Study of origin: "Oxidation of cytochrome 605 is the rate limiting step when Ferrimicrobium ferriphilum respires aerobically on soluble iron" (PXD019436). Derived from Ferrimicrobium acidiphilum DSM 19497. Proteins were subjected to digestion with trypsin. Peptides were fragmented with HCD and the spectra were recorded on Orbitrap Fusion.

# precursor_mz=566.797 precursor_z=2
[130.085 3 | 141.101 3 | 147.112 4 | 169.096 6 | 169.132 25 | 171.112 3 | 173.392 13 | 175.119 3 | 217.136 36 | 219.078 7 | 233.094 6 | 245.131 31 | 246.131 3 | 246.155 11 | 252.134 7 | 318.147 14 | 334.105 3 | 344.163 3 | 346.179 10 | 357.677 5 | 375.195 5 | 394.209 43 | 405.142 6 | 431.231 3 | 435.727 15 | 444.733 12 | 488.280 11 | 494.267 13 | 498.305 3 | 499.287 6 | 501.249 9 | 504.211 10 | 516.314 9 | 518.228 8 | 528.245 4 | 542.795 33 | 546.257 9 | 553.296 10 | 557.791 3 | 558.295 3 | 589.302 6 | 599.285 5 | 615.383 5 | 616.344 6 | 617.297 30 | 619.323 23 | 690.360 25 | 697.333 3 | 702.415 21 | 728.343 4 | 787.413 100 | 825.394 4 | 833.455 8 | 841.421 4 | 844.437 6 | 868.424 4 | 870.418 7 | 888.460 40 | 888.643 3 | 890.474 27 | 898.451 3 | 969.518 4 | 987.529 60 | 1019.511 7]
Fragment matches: 141.101 -> internal PA-CO | 169.096 -> internal PA | 175.119 -> y1+ | 217.136 -> a2+ | 233.094 -> internal MT | 245.131 -> b2+ | 246.155 -> y2+ | 346.179 -> b3+ | 375.195 -> y3+ | 394.209 -> y7++ | 435.727 -> y8-H2O++ | 444.733 -> y8++ | 488.280 -> y4+ | 501.249 -> y9-H2O++ | 557.791 -> prec-H2O++ | 558.295 -> prec-H2O++ isotope | 619.323 -> y5+ | 690.360 -> y6+ | 787.413 -> y7+ | 888.460 -> y8+
Best hit: LMTPAMLEAR
Conf.: 99%
Other contenders: nothing close
Modified residues: none
Chemical formula: C48H85N13O14S2
Theoretical neutral mass: 1131.5780 Da
Matched intensity: 49%
Backbone bonds with an ion: 8 of 9
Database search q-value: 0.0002
Observed mass: 1131.579 Da
Another precursor seems to contribute: M(+15.99)AVLDAPPGMSVQQIK [z=3] - 147.112 -> y1+ | 219.078 -> b2+ | 318.147 -> b3+ | 431.231 -> b4+ | 516.314 -> y4+ | 546.257 -> b5+ | 615.383 -> y5+ | 617.297 -> b6+ | 702.415 -> y6+ | 833.455 -> y7+ | 868.424 -> b9+ | 890.474 -> y8+ | 987.529 -> y9+